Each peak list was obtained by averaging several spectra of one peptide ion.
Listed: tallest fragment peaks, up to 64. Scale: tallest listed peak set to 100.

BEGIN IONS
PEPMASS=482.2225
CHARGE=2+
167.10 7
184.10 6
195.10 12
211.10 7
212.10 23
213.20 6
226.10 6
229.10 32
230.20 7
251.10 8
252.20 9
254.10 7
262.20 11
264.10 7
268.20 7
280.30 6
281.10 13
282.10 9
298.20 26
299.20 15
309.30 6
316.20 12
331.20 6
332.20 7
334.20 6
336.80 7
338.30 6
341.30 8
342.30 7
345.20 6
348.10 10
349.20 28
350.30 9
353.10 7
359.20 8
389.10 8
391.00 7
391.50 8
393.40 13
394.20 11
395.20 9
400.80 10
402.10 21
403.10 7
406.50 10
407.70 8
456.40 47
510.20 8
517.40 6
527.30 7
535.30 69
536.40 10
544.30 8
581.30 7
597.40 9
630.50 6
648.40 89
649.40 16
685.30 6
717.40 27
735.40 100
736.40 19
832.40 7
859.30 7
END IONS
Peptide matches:
1. NNSLDASDK, probability 0.99
Mods: none
Calculated mass: 962.4305 Da
Matched intensity: 58%
Bond coverage: 6 of 8
Taxon: Schizosaccharomyces pombe
Fragment ions:
| m/z | ion |
|---|---|
| 211.10 | b2-H2O |
| 212.10 | b2-NH3 |
| 229.10 | b2 |
| 262.20 | y2 |
| 268.20 | y5^2 |
| 298.20 | b3-H2O |
| 316.20 | b3 |
| 331.20 | y3-H2O |
| 332.20 | y3-NH3 |
| 349.20 | y3 |
| 350.30 | y3+i |
| 527.30 | b5-NH3 |
| 535.30 | y5 |
| 536.40 | y5+i |
| 544.30 | b5 |
| 597.40 | b6-H2O |
| 648.40 | y6 |
| 649.40 | y6+i |
| 685.30 | b7-NH3 |
| 717.40 | y7-H2O |
| 735.40 | y7 |
| 736.40 | y7+i |
| 832.40 | y8-NH3 |

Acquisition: The biological source of the sample is Schizosaccharomyces pombe. For these spectra the fragmentation method was CID. Fragments were measured at unit resolution, so match them within 0.5 m/z.